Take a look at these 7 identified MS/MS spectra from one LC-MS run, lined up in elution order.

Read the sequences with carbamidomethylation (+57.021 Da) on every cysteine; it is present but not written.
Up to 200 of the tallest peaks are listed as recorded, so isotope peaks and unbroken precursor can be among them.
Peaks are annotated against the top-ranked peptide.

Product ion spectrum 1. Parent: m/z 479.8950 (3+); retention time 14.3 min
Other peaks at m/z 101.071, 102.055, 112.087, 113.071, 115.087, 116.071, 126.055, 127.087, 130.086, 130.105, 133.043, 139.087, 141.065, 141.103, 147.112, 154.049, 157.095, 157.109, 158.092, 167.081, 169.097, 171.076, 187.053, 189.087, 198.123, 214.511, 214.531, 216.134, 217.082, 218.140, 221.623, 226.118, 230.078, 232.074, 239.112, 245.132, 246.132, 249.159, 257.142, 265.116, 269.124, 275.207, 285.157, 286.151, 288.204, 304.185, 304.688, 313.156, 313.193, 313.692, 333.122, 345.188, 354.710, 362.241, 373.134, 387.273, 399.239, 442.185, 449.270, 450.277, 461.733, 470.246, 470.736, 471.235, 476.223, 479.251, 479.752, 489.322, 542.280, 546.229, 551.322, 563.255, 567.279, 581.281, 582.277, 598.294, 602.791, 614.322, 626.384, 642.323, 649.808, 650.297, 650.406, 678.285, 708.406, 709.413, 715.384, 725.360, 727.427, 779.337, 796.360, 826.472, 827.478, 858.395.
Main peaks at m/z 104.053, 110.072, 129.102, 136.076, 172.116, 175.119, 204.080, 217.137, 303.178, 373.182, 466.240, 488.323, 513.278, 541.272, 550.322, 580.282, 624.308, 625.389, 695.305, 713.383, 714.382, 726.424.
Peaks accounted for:
* 175.119 = y1
* 303.178 = y2
* 466.240 = y3
* 580.282 = y4
* 695.305 = y5
* 796.360 = y6
* 217.082 = b2
* 373.182 = b3
* 541.272 = b5
* 642.323 = b6
* 858.395 = b8
* 157.109 = y1-H2O
* 158.092 = y1-NH3
* 286.151 = y2-NH3
* 563.255 = y4-NH3
* 678.285 = y5-NH3
* 779.337 = y6-NH3
* 602.791 = y10-NH3²⁺
* 624.308 = b6-H2O
* 725.360 = b7-H2O
* 189.087 = a2
* 345.188 = a3
* 513.278 = a5
* 614.322 = a6
* 101.071 = Q immonium
* 102.055 = E immonium
* 112.087 = R-NH3 immonium
* 136.076 = Y immonium
* 542.280 = b5+i
* 581.281 = y4+i
Proposed sequence: SERPATTDNYQR (0.99)
Chemical formula: C58H92N20O23 | Matched intensity: 35% | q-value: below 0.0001

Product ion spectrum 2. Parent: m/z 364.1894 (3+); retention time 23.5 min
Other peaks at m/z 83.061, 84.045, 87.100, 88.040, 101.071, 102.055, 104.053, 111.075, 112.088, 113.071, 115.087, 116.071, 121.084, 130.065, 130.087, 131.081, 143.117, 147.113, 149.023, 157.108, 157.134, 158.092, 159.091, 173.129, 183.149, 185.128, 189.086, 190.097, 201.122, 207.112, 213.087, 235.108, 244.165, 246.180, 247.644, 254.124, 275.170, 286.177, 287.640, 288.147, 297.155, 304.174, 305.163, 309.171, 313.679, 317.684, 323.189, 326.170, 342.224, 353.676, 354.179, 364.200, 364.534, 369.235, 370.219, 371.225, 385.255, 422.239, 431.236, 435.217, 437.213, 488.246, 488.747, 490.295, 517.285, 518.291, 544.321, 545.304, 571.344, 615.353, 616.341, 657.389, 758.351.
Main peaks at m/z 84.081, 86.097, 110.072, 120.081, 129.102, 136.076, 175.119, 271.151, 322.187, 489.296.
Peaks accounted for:
* 175.119 = y1
* 322.187 = y2
* 437.213 = y3
* 287.640 = y4²⁺
* 271.151 = b2
* 370.219 = b3
* 517.285 = b4
* 157.108 = y1-H2O
* 158.092 = y1-NH3
* 304.174 = y2-H2O
* 305.163 = y2-NH3
* 254.124 = b2-NH3
* 342.224 = a3
* 489.296 = a4
* 88.040 = D immonium
* 110.072 = H immonium
* 112.088 = R-NH3 immonium
* 120.081 = F immonium
* 111.075 = H immonium+i
* 121.084 = F immonium+i
* 323.189 = y2+i
* 371.225 = b3+i
* 490.295 = a4+i
* 518.291 = b4+i
Proposed sequence: NRVFHDFR (0.99)
Chemical formula: C49H71N17O12 | Matched intensity: 42% | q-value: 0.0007

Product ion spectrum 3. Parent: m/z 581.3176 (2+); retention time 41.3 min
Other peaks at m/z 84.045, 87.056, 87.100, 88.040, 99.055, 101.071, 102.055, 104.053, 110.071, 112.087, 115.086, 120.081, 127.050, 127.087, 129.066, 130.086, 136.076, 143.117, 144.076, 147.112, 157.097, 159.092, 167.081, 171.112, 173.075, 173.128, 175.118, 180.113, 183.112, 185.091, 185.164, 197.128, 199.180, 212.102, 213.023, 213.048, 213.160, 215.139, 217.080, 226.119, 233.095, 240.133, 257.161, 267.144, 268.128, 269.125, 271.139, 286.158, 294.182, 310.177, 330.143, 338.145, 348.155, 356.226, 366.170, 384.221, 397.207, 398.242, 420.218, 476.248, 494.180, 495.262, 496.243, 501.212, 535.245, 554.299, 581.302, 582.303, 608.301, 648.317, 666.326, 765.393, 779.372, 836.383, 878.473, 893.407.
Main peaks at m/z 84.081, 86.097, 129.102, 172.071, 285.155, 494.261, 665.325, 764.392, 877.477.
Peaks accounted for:
* 147.112 = y1
* 310.177 = y2
* 397.207 = y3
* 494.261 = y4
* 608.301 = y5
* 665.325 = y6
* 764.392 = y7
* 877.477 = y8
* 172.071 = b2
* 285.155 = b3
* 398.242 = b4
* 129.102 = y1-H2O
* 130.086 = y1-NH3
* 476.248 = y4-H2O
* 267.144 = b3-H2O
* 268.128 = b3-NH3
* 87.056 = a1
* 144.076 = a2
* 257.161 = a3
* 143.117 = internal-GI-CO
* 157.097 = internal-VG
* 167.081 = internal-PS-H2O
* 171.112 = internal-GI
* 185.091 = internal-PS
* 185.164 = internal-IV-CO
* 212.102 = internal-NP
* 213.160 = internal-IV
* 269.125 = internal-GNP
* 271.139 = internal-VGN
* 330.143 = internal-PSY-H2O
* 348.155 = internal-PSY
* 384.221 = internal-IVGN
* 84.081 = K-NH3 immonium
* 86.097 = L/I immonium
* 136.076 = Y immonium
* 87.100 = L/I immonium+i
* 173.075 = b2+i
* 286.158 = b3+i
* 495.262 = y4+i
* 666.326 = y6+i
* 765.393 = y7+i
* 878.473 = y8+i
Proposed sequence: NGIIVGNPSYK (0.99)
Chemical formula: C52H84N14O16 | Matched intensity: 81% | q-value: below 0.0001

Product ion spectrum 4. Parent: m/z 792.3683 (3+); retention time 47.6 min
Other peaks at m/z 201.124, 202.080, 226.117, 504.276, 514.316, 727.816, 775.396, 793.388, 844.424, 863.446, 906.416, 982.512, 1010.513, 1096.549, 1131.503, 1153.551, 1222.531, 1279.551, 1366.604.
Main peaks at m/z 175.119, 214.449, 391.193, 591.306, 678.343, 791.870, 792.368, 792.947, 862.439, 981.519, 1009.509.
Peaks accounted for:
* 175.119 = y1
* 391.193 = y3
* 504.276 = y4
* 591.306 = y5
* 678.343 = y6
* 906.416 = y8
* 1222.531 = y11
* 1279.551 = y12
* 1366.604 = y13
* 514.316 = b4
* 775.396 = b7
* 862.439 = b8
* 1009.509 = b9
* 1096.549 = b10
* 1153.551 = b11
* 844.424 = b8-H2O
* 981.519 = a9
* 792.368 = precursor³⁺
* 201.124 = internal-LS
* 202.080 = internal-NS
* 863.446 = b8+i
* 1010.513 = b9+i
Proposed sequence: RPFLSSSSFSGSDNNNSSLTDR (0.99)
Chemical formula: C97H151N31O39 | Matched intensity: 77% | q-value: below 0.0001

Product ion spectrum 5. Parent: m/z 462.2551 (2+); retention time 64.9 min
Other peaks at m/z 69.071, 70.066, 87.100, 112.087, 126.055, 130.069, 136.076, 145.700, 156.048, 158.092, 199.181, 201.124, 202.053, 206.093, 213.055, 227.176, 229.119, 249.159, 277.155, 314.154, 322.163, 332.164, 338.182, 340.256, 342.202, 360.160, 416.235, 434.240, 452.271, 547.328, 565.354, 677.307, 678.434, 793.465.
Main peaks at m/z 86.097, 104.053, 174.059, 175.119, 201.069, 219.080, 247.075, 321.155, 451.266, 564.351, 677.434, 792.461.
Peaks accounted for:
* 175.119 = y1
* 338.182 = y2
* 451.266 = y3
* 564.351 = y4
* 677.434 = y5
* 792.461 = y6
* 247.075 = b2
* 360.160 = b3
* 158.092 = y1-NH3
* 321.155 = y2-NH3
* 434.240 = y3-NH3
* 547.328 = y4-NH3
* 219.080 = a2
* 332.164 = a3
* 199.181 = internal-IL-CO
* 201.124 = internal-DI-CO
* 227.176 = internal-IL
* 229.119 = internal-DI
* 249.159 = internal-LY-CO
* 277.155 = internal-LY
* 342.202 = internal-DIL
* 86.097 = L/I immonium
* 104.053 = M immonium
* 112.087 = R-NH3 immonium
* 136.076 = Y immonium
* 87.100 = L/I immonium+i
* 452.271 = y3+i
* 565.354 = y4+i
* 678.434 = y5+i
* 793.465 = y6+i
Proposed sequence: MDILLYR (0.99)
Chemical formula: C42H70N10O11S | Matched intensity: 90% | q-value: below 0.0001

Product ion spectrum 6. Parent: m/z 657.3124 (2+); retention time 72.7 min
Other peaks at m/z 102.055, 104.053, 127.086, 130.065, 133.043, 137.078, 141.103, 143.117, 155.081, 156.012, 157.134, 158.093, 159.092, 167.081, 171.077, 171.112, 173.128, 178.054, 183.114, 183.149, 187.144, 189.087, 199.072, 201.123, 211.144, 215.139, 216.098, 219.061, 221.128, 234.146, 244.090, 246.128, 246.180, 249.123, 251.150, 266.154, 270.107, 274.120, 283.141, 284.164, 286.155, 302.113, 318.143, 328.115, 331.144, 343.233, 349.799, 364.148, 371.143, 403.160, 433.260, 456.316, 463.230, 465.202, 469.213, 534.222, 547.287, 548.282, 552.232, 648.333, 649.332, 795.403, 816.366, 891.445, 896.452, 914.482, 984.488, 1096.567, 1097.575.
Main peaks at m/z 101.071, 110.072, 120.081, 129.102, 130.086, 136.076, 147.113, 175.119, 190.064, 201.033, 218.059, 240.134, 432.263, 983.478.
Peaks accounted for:
* 147.113 = y1
* 246.180 = y2
* 432.263 = y3
* 547.287 = y4
* 648.333 = y5
* 795.403 = y6
* 896.452 = y7
* 983.478 = y8
* 1096.567 = y9
* 218.059 = b2
* 331.144 = b3
* 129.102 = y1-H2O
* 130.086 = y1-NH3
* 190.064 = a2
* 171.077 = internal-ST-H2O
* 173.128 = internal-LS-CO
* 183.114 = internal-LS-H2O
* 189.087 = internal-ST
* 201.123 = internal-LS
* 221.128 = internal-TF-CO
* 246.128 = internal-CL-CO
* 249.123 = internal-TF
* 274.120 = internal-CL
* 286.155 = internal-WV
* 302.113 = internal-DW
* 364.148 = internal-FTD
* 403.160 = internal-TDW
* 120.081 = F immonium
* 133.043 = C(cam) immonium
* 159.092 = W immonium
* 219.061 = b2+i
* 649.332 = y5+i
* 984.488 = y8+i
* 1097.575 = y9+i
Proposed sequence: GCLSTFTDWVK (0.99)
Chemical formula: C59H88N14O18S | Matched intensity: 60% | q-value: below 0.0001

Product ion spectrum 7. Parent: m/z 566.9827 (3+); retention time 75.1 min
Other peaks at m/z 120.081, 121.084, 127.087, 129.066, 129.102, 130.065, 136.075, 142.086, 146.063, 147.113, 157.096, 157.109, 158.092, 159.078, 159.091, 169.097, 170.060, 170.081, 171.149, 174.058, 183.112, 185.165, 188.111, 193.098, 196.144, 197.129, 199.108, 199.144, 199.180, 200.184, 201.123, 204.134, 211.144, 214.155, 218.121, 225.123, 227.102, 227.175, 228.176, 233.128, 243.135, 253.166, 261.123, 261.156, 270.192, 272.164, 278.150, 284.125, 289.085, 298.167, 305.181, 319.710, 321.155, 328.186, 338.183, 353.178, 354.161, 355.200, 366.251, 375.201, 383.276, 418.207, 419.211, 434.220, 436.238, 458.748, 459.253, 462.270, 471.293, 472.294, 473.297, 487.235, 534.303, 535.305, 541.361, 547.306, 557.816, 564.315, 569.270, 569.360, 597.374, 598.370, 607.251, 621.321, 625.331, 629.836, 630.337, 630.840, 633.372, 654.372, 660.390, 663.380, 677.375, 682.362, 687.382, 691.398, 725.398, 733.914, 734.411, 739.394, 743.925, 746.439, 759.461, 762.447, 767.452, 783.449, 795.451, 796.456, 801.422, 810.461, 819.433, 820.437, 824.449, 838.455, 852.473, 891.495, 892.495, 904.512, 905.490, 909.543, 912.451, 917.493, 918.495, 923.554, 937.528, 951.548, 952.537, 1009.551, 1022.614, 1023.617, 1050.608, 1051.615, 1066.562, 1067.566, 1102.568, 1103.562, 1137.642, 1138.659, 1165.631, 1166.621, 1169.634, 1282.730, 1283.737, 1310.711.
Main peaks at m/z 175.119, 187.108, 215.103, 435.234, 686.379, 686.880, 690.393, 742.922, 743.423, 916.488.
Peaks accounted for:
* 175.119 = y1
* 338.183 = y2
* 435.234 = y3
* 218.121 = y3²⁺
* 534.303 = y4
* 633.372 = y5
* 690.393 = y6
* 819.433 = y7
* 916.488 = y8
* 458.748 = y8²⁺
* 1102.568 = y9
* 629.836 = y10²⁺
* 686.379 = y11²⁺
* 742.922 = y12²⁺
* 215.103 = b2
* 328.186 = b3
* 597.374 = b5
* 783.449 = b6
* 1009.551 = b8
* 1066.562 = b9
* 1165.631 = b10
* 157.109 = y1-H2O
* 158.092 = y1-NH3
* 321.155 = y2-NH3
* 418.207 = y3-NH3
* 801.422 = y7-H2O
* 621.321 = y10-NH3²⁺
* 677.375 = y11-H2O²⁺
* 733.914 = y12-H2O²⁺
* 187.108 = a2
* 1137.642 = a10
* 129.102 = internal-GV-CO
* 157.096 = internal-GV
* 171.149 = internal-VV-CO
* 197.129 = internal-VP
* 199.108 = internal-PE-CO
* 199.144 = internal-VV
* 199.180 = internal-IL-CO
* 227.102 = internal-PE
* 227.175 = internal-IL
* 233.128 = internal-PY-CO
* 261.123 = internal-PY
* 270.192 = internal-LR
* 284.125 = internal-PEG
* 383.276 = internal-ILR
* 136.075 = Y immonium
* 159.091 = W immonium
* 188.111 = a2+i
* 200.184 = internal-IL-CO+i
* 228.176 = internal-IL+i
* 419.211 = y3-NH3+i
* 436.238 = y3+i
* 459.253 = y8²⁺+i
* 535.305 = y4+i
* 630.337 = y10²⁺+i
* 630.840 = y10²⁺+2i
* 686.880 = y11²⁺+i
* 687.382 = y11²⁺+2i
* 691.398 = y6+i
* 734.411 = y12-H2O²⁺+i
* 743.423 = y12²⁺+i
* 743.925 = y12²⁺+2i
* 820.437 = y7+i
* 917.493 = y8+i
* 918.495 = y8+2i
* 1067.566 = b9+i
* 1103.562 = y9+i
Proposed sequence: DVILRWPEGVVPYR (0.99)
Chemical formula: C80H123N21O20 | Matched intensity: 75% | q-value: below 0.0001

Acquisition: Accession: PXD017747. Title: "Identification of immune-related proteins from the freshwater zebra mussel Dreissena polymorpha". The sample was prepared from Dreissena polymorpha. The study looks for immune proteins of the zebra mussel Dreissena polymorpha by exposing pooled hemolymph ex vivo for 4 h to the protozoan Cryptosporidium parvum or to RNA poly I:C (a virus mimic), against unexposed controls. Hemocytes and plasma were analysed separately by label-free shotgun proteomics, with five replicates per condition and compartment. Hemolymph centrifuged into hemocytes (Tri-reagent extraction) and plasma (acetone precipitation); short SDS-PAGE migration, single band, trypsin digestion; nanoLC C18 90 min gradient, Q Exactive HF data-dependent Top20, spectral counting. Digestion protease: trypsin. MS instrument: Q Exactive HF.